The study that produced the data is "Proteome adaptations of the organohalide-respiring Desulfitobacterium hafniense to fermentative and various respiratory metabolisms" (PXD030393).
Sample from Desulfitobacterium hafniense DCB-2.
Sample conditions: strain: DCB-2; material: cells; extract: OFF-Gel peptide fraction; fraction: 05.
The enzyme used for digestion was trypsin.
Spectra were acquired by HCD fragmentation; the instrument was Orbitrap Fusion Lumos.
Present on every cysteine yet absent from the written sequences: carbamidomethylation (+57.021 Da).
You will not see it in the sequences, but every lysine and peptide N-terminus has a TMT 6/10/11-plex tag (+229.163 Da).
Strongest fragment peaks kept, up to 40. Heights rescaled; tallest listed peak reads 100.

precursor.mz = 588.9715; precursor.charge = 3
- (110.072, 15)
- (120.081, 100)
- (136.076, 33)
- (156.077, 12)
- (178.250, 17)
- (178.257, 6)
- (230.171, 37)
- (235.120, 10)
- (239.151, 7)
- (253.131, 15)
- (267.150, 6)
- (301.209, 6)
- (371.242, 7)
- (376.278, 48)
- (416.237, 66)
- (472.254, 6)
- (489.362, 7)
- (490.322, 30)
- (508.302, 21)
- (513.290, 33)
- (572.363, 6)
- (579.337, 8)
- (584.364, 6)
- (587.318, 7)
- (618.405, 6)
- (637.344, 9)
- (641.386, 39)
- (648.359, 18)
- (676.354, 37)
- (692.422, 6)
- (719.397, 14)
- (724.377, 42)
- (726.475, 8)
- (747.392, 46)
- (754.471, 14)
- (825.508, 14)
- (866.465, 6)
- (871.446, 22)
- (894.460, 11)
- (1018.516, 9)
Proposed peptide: ADPYAFFSEVRPH, 0.99
Modifications: only the fixed ones
Molecular formula: C80[13C]4H118N19[15N]O22
Calculated monoisotopic mass: 1763.8834 Da
Matched intensity: 70%
Precursor neutral mass: 1763.893 Da
Order not shown by the fragments: V10-R11
Explained peaks: imm(F) (120.081), b2+ (416.237), b5+ (747.392), y6+ (724.377), b4+ (676.354), tag ion (230.171), imm(Y) (136.076), b3+ (513.290), y7+ (871.446), y4+ (508.302), a4+ (648.359), y2+ (253.131), imm(H) (110.072), a5+ (719.397), y1+ (156.077), b6+ (894.460), y2-H2O+ (235.120), y8+ (1018.516), y5+ (637.344), int SEVR (472.254), b1+ (301.209), a6+ (866.465)